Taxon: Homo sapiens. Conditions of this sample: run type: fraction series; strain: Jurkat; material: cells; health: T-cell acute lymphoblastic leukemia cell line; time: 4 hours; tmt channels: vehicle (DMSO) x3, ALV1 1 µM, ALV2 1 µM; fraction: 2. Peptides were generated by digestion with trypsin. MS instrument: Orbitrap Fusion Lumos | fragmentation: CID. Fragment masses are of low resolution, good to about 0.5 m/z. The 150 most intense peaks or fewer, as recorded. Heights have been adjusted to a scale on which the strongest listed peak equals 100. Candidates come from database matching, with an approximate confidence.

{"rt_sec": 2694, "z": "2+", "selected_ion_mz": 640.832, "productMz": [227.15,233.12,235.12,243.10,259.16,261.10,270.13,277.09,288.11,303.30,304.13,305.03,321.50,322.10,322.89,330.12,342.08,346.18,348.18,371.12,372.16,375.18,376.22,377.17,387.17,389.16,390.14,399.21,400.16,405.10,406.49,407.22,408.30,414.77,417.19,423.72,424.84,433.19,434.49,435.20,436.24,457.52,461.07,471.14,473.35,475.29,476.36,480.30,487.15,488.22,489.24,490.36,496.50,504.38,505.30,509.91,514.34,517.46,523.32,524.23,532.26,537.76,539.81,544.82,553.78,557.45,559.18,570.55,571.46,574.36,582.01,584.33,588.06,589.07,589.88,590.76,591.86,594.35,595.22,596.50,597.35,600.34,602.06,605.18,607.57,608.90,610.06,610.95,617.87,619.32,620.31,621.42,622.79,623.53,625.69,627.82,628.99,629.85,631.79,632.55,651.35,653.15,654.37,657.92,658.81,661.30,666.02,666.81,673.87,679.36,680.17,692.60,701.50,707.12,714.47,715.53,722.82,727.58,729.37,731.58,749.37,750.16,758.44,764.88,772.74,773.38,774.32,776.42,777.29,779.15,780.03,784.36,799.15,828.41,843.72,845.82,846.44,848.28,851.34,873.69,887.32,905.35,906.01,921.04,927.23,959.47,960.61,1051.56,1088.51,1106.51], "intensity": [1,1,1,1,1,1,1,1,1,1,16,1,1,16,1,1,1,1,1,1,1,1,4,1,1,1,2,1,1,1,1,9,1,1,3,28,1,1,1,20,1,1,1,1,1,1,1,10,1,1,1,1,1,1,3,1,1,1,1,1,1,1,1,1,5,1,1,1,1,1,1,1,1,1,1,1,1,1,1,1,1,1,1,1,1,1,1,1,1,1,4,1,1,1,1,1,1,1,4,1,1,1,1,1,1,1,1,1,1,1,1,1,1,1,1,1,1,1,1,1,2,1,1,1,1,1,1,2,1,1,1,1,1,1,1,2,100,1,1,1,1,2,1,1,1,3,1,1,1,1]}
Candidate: SSFLPEDEK[TMT6plex], probability 0.99
Modified residues: a TMT 6/10/11-plex tag on K9
Molecular formula: C54[13C]4H90N11[15N]O20
Share of listed intensity explained: 84%
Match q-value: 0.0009
Taxon: Homo sapiens
Residues the ladder does not order: none
Interpreted peaks: 376.22 -> y1 +K[TMT6plex] | 505.30 -> y2 +E | 620.31 -> y3 +D | 749.37 -> y4 +E | 846.44 -> y5 +P | 423.72 -> y5++ | 959.47 -> y6 +L | 480.30 -> y6++ | 553.78 -> y7++ +F | 322.10 -> b3 +SSF | 435.20 -> b4 +L | 905.35 -> b8 | 304.13 -> b3-H2O | 417.19 -> b4-H2O | 407.22 -> a4 | 631.79 -> precursor-H2O++ | 377.17 -> y1 isotope | 436.24 -> b4 isotope | 621.42 -> y3 isotope | 960.61 -> y6 isotope